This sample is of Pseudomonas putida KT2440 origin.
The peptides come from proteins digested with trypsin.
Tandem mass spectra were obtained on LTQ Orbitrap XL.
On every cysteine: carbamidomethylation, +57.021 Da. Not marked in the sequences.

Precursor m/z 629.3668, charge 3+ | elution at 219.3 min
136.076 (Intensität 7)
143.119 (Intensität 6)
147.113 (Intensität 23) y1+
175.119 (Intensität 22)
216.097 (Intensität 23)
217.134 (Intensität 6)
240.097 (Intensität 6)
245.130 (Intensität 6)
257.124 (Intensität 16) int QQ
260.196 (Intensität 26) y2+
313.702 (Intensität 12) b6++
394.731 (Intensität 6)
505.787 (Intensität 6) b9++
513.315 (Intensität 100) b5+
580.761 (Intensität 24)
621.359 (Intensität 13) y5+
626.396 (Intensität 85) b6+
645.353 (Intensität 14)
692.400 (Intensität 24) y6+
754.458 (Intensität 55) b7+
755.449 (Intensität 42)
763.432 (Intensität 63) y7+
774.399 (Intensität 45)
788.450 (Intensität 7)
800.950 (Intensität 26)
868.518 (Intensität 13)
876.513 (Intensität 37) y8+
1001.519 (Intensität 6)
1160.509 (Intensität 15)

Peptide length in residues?
Number of residues: 17.

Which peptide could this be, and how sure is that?
RAATILQQQLAAFVDLK [firm]

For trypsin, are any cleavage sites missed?
1, on the C-terminal side of R1.

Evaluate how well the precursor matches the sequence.
Referenced to the computed m/z of 629.3668, the error is 0.0 ppm.